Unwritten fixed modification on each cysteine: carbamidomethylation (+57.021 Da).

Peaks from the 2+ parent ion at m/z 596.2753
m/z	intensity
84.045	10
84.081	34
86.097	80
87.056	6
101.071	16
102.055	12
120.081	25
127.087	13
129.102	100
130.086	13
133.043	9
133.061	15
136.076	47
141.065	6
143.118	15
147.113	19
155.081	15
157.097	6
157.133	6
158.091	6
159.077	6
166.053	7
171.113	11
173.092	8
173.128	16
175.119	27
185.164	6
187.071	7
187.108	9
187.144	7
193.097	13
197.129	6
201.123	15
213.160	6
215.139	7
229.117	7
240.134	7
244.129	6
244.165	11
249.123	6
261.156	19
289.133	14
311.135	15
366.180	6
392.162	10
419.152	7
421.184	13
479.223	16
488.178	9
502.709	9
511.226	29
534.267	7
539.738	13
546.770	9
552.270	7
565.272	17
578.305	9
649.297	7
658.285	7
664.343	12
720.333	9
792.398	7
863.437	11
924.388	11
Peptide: LGPGM[Oxidation]ADICKN, probability 0.85; LGP[Oxidation]GMADICKN, probability 0.15
Too few site-determining ions to place the modification firmly.
Modifications: oxidation on M5
Elemental formula: C48H82N14O17S2
Calculated monoisotopic mass: 1190.5424 Da
Mass error: -5.3 ppm
Explained intensity: 36%
Bonds covered: 9 of 10
Source protein: Prosaposin (PSAP, P07602)
Location: 233-243
Organism: Homo sapiens
Precursor neutral mass: 1190.536 Da
Specificity: one end was not made by the enzyme
Ions assigned for the leading candidate:
133.061  y1+
261.156  y2+
421.184  y3+
534.267  y4+
649.297  y5+
720.333  y6+
924.388  y8+
511.226  y9++
539.738  y10++
171.113  b2+
658.285  b7+
244.129  y2-NH3+
479.223  y9-CH4SO++
502.709  y9-NH3++
143.118  a2+
488.178  int(PGM[Oxidation]AD)
84.081  imm K-NH3
86.097  imm L/I
87.056  imm N
133.043  imm C(cam)

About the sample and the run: The sample was sourced from Homo sapiens. Sample details: material: dental calculus (archaeological). Peptides were produced with trypsin as the protease. For these measurements the instrument was Q Exactive Plus and fragmentation was done by HCD.